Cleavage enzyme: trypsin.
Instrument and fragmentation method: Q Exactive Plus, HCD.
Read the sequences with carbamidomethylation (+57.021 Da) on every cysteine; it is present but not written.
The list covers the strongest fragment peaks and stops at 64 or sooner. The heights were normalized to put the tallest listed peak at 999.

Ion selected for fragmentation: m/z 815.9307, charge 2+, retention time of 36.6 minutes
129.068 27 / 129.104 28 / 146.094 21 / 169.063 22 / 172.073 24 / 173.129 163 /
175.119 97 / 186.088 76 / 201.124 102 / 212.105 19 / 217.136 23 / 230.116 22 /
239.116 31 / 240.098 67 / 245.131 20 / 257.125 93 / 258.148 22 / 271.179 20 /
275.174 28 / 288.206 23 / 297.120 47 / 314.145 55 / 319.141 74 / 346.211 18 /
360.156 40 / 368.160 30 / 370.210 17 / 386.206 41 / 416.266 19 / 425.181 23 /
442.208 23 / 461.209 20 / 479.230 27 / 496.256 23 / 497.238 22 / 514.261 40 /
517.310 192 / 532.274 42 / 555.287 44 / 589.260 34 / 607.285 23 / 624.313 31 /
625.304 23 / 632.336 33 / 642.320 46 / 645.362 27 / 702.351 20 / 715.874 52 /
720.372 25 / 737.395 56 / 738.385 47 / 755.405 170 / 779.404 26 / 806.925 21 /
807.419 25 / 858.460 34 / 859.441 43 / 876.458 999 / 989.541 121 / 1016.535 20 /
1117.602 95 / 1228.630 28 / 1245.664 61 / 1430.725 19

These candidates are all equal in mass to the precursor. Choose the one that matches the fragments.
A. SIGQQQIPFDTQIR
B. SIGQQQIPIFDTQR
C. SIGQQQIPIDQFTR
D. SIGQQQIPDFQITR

Choose A, SIGQQQIPFDTQIR.

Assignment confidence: 99%
Peak identities: 175.119 y1, 288.206 y2, 416.266 y3, 517.310 y4, 632.336 y5, 779.404 y6, 876.458 y7, 989.541 y8, 1117.602 y9, 1245.664 y10, 1430.725 y12, 715.874 y12(2+), 201.124 b2, 258.148 b3, 386.206 b4, 514.261 b5, 642.320 b6, 755.405 b7, 271.179 y2-17, 859.441 y7-17, 1228.630 y10-17, 496.256 b5-18, 497.238 b5-17, 624.313 b6-18, 737.395 b7-18, 738.385 b7-17, 173.129 a2, 806.925 parent-18(2+), 807.419 parent-17(2+), 186.088 internal GQ, 245.131 internal PF, 257.125 internal QQ, 314.145 internal GQQ, 360.156 internal PFD, 370.210 internal QQI, 442.208 internal GQQQ, 589.260 internal PFDTQ, 702.351 internal PFDTQI